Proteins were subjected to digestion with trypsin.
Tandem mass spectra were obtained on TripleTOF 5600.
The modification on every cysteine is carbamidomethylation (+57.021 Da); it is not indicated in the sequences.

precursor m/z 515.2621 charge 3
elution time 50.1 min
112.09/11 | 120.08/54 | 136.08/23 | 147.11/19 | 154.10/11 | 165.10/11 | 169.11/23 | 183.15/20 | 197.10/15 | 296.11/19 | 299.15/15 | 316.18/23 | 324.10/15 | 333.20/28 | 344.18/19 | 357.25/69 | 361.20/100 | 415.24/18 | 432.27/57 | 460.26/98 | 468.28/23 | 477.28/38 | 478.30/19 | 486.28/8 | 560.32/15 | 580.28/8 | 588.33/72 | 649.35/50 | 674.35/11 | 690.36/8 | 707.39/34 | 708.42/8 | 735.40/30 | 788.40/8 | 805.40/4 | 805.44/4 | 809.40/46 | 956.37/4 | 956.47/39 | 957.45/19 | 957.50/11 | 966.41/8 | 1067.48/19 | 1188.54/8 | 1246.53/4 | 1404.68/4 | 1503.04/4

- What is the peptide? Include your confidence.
  1) RGFVQFCYEPIK (confidence 0.99)

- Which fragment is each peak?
  F immonium (120.08), Y immonium (136.08), y1+ (147.11), b2-NH3+ (197.10), int(CY-CO) (296.11), y5-H2O++ (316.18), int(CY) (324.10), a3+ (333.20), b3-NH3+ (344.18), y3+ (357.25), b3+ (361.20), a4+ (432.27), b4+ (460.26), y4-H2O+ (468.28), b5+ (588.33), y5+ (649.35), b6+ (735.40), y6+ (809.40), y7+ (956.47), y8-NH3+ (1067.48)

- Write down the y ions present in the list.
  y1, y3, y5, y6 and y7.